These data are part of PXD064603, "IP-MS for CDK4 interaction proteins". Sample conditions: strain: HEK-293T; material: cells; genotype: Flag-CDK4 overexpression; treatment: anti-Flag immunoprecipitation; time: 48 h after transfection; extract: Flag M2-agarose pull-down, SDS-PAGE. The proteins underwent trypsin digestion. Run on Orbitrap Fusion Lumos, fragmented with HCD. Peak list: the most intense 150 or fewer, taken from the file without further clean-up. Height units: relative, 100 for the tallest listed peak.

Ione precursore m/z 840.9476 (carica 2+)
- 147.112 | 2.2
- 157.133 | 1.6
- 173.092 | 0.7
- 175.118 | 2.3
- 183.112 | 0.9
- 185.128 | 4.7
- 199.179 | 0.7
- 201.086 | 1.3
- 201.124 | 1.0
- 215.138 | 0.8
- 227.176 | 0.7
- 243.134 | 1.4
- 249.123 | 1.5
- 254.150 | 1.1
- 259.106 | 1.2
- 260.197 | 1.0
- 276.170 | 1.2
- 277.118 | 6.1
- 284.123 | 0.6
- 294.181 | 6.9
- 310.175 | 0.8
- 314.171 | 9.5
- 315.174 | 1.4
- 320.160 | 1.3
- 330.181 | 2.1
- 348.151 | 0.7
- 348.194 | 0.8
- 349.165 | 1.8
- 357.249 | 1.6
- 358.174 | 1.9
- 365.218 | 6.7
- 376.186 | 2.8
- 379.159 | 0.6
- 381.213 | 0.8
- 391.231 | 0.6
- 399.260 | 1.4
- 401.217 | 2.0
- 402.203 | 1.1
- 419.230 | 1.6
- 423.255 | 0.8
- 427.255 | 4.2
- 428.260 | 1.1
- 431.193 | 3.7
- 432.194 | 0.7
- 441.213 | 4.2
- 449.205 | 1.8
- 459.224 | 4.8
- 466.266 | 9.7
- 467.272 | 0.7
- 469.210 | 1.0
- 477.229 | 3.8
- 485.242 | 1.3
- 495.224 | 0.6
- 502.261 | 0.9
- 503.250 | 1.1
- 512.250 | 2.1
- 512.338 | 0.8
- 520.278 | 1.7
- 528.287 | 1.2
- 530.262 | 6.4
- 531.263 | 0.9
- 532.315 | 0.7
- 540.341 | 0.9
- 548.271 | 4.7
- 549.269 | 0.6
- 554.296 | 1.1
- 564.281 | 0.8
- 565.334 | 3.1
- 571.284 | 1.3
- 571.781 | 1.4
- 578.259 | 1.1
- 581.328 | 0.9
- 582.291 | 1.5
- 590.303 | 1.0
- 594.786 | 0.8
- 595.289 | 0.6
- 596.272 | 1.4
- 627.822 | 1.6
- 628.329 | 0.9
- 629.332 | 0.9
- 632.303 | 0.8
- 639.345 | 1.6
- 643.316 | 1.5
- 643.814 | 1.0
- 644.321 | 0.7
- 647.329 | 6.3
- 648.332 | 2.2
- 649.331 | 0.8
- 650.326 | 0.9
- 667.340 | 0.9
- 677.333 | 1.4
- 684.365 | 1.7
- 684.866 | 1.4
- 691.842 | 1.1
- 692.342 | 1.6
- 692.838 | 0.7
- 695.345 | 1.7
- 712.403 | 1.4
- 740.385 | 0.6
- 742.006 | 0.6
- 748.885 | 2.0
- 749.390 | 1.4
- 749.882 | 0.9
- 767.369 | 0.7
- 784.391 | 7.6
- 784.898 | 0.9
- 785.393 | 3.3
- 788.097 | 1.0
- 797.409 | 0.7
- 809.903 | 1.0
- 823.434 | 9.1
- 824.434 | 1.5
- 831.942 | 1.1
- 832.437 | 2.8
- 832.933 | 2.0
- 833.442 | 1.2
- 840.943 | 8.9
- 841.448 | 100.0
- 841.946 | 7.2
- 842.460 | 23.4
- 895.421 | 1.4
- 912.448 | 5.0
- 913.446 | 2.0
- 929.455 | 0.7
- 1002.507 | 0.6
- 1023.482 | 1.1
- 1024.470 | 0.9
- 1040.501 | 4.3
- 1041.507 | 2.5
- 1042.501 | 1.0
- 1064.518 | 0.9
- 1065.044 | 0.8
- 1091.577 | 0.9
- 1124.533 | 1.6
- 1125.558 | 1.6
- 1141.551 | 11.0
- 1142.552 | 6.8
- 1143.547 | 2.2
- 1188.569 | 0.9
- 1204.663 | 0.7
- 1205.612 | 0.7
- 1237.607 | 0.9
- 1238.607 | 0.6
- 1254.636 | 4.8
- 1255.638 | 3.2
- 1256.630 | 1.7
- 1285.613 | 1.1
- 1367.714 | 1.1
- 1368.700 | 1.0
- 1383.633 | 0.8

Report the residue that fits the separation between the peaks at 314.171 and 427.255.
A gap of 113.084 fits leucine or isoleucine (L/I), residue mass 113.084.

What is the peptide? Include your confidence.
LAELLTQQHGLQC(pam)R (prob. 90%)

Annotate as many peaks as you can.
175.118: y1
349.165: y2
477.229: y3
590.303: y4
647.329: y5
784.391: y6
912.448: y7
1040.501: y8
1141.551: y9
571.284: y9++
1254.636: y10
627.822: y10++
1367.714: y11
684.365: y11++
748.885: y12++
185.128: b2
314.171: b3
427.255: b4
540.341: b5
1091.577: b10
1204.663: b11
767.369: y6-NH3
895.421: y7-NH3
1023.482: y8-NH3
1124.533: y9-NH3
1237.607: y10-NH3
157.133: a2
399.260: a4
831.942: p-H2O++
832.437: p-NH3++
840.943: p++
358.174: internal-TQQ
315.174: b3 M+1
428.260: b4 M+1
571.781: y9++ M+1
648.332: y5 M+1
649.331: y5 M+2
684.866: y11++ M+1
749.390: y12++ M+1
785.393: y6 M+1
832.933: p-NH3++ M+1
833.442: p-NH3++ M+2
913.446: y7 M+1
1041.507: y8 M+1
1042.501: y8 M+2
1142.552: y9 M+1
1143.547: y9 M+2
1238.607: y10-NH3 M+1
1255.638: y10 M+1

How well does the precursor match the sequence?
Expected m/z 840.9461; deviation +1.7 ppm.

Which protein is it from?
Nucleolar protein 6 (NOL6, Q9H6R4), residues 765 to 778.

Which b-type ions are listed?
b2, b3, b4, b5, b10 and b11.

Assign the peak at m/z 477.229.
m/z 477.229: y3, the last 3 residues (QCR), charge 1+.